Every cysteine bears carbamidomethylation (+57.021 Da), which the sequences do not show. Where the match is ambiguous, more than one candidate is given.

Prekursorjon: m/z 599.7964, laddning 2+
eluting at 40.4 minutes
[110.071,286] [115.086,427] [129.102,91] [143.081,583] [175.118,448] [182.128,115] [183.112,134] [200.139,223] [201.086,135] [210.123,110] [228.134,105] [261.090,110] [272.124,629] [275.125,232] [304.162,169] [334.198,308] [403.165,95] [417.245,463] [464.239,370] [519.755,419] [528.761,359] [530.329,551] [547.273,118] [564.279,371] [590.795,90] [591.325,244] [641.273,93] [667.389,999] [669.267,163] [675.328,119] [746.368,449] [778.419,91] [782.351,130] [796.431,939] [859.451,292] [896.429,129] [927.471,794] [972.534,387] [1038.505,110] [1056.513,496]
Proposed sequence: AAEMEHLLER (very strong)
Modifications: none; Formula: C50H83N15O17S; Precursor error: -2.5 ppm; Bonds covered: 9 of 9; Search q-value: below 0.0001; Species: Homo sapiens; Precursor neutral mass: 1197.578 Da
Annotated peaks: y1 at 175.118; y2 at 304.162; y3 at 417.245; y4 at 530.329; y5 at 667.389; y5++ at 334.198; y6 at 796.431; y7 at 927.471; y7++ at 464.239; y8 at 1056.513; y8++ at 528.761; y9++ at 564.279; b2 at 143.081; b3 at 272.124; b4 at 403.165; b6 at 669.267; b7 at 782.351; y6-H2O at 778.419; y8-H2O at 1038.505; y8-H2O++ at 519.755; a2 at 115.086; a6 at 641.273; precursor-H2O++ at 590.795; AE internal at 201.086; EM internal at 261.090; imm(H) at 110.071
Looks chimeric with: QVLLAQAEAEK, charge 2, m/z 600.33; its peaks: b2 at 228.134; y5 at 547.273; y6 at 675.328; y7 at 746.368; y8 at 859.451; y9 at 972.534

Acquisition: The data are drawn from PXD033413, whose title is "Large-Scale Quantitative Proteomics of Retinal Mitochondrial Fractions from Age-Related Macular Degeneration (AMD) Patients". Species: Homo sapiens. Experimental condition: material: retinal pigment epithelium, organelle-enriched fraction; clinical group: early AMD (Minnesota Grading System stage 2). The proteins had been digested by trypsin. Instrument of acquisition: Orbitrap Fusion Lumos.